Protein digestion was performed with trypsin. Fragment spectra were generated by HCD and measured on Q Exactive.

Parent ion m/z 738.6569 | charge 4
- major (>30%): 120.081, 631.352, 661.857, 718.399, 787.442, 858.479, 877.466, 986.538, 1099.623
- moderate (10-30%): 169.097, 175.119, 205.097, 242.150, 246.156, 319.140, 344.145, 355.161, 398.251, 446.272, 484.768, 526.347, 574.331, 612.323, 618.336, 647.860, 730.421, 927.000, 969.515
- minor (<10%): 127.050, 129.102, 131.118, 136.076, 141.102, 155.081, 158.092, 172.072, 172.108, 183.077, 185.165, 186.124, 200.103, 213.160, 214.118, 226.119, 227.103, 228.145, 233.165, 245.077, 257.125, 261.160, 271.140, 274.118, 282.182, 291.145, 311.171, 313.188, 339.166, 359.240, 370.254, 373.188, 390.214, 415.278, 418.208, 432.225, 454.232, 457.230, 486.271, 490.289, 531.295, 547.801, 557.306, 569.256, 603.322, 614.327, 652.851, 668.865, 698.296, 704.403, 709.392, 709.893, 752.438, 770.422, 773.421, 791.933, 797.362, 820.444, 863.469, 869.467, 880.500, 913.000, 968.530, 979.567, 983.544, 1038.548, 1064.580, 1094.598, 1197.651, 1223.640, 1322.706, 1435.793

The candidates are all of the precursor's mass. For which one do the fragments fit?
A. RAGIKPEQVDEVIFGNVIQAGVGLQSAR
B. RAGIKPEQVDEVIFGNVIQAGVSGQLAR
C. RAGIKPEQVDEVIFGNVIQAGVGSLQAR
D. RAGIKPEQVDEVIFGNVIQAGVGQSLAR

(D)

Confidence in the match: 0.99
Fragment annotation: 120.081 (F immonium), 158.092 (y1-NH3+), 172.072 (GN internal), 172.108 (QA-CO internal), 175.119 (y1+), 185.165 (VI-CO internal), 186.124 (NV-CO internal), 200.103 (QA internal), 205.097 (FG internal), 213.160 (VI internal), 214.118 (NV internal), 227.103 (PE internal), 228.145 (b2+), 233.165 (IF-CO internal), 242.150 (IQ internal), 245.077 (DE internal), 246.156 (y2+), 257.125 (QAG internal), 261.160 (IF internal), 271.140 (GNV internal), 313.188 (IQA internal), 319.140 (FGN internal), 344.145 (VDE internal), 355.161 (PEQ internal), 359.240 (y3+), 370.254 (a4+), 398.251 (b4+), 418.208 (FGNV internal), 432.225 (IFGN internal), 446.272 (y4+), 454.232 (PEQV internal), 457.230 (DEVI internal), 484.768 (y10-H2O++), 490.289 (b9++), 526.347 (b5+), 547.801 (b10++), 557.306 (y5-NH3+), 569.256 (PEQVD internal), 574.331 (y5+), 603.322 (b11-H2O++), 612.323 (b11++), 614.327 (y6-NH3+), 618.336 (b17+++), 631.352 (y6+), 647.860 (y13-H2O++), 652.851 (b12-H2O++), 661.857 (b12++), 698.296 (PEQVDE internal), 709.392 (b13-H2O++), 709.893 (b13-NH3++), 718.399 (b13++), 730.421 (y7+), 752.438 (b7+), 770.422 (y8-NH3+), 787.442 (y8+), 791.933 (b14++), 820.444 (b15++), 858.479 (y9+), 863.469 (b8-NH3+), 877.466 (b16++), 880.500 (b8+), 927.000 (b17++), 968.530 (y10-H2O+), 969.515 (y10-NH3+), 979.567 (b9+), 983.544 (b18++), 986.538 (y10+), 1094.598 (b10+), 1099.623 (y11+), 1223.640 (b11+), 1322.706 (b12+), 1435.793 (b13+)